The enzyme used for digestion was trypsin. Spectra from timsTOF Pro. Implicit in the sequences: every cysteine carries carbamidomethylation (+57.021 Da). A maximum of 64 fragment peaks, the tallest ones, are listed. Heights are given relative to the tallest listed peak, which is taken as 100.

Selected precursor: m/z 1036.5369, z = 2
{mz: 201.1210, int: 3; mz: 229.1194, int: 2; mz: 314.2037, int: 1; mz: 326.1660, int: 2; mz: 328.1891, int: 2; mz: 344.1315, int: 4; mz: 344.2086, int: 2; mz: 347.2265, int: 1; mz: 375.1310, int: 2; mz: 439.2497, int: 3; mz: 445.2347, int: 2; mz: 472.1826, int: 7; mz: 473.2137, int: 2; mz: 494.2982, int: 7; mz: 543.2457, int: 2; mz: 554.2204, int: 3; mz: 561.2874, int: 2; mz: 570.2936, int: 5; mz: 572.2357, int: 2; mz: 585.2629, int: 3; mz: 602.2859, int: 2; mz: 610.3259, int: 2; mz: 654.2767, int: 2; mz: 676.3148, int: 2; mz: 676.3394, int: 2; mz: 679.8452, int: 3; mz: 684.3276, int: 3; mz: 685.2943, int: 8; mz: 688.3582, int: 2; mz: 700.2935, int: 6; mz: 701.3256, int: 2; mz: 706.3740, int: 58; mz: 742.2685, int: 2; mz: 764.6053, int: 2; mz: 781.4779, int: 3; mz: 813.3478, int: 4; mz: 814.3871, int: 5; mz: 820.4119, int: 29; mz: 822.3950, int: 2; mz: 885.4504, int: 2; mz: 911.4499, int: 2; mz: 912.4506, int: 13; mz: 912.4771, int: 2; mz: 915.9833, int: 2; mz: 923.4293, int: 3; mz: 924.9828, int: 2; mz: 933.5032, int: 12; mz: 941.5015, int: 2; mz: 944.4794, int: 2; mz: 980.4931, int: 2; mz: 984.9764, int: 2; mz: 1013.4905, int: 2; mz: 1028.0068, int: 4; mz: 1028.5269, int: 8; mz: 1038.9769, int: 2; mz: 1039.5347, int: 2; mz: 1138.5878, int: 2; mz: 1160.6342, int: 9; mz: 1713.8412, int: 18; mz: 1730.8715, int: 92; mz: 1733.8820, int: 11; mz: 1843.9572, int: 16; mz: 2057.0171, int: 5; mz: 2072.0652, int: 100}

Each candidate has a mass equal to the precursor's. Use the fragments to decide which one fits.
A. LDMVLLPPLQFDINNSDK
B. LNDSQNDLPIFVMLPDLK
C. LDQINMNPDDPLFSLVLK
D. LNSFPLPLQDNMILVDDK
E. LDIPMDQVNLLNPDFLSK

E
Totals of matched b and y ions: 2 for A, 0 for B, 3 for C, 0 for D and 12 for E.

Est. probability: 0.99
What each peak is: 201.1210 is a2, 229.1194 is b2, 314.2037 is a3, 347.2265 is y3, 375.1310 is int MDQ, 439.2497 is b4, 472.1826 is int PMDQ, 494.2982 is y4, 570.2936 is b5, 685.2943 is int PMDQVN, 688.3582 is y6-H2O, 706.3740 is y6, 820.4119 is y7, 912.4506 is b8, 933.5032 is y8, 1028.0068 is precursor-NH3++, 1160.6342 is y10, 1713.8412 is y15-NH3, 1730.8715 is y15, 1843.9572 is y16, 2072.0652 is precursor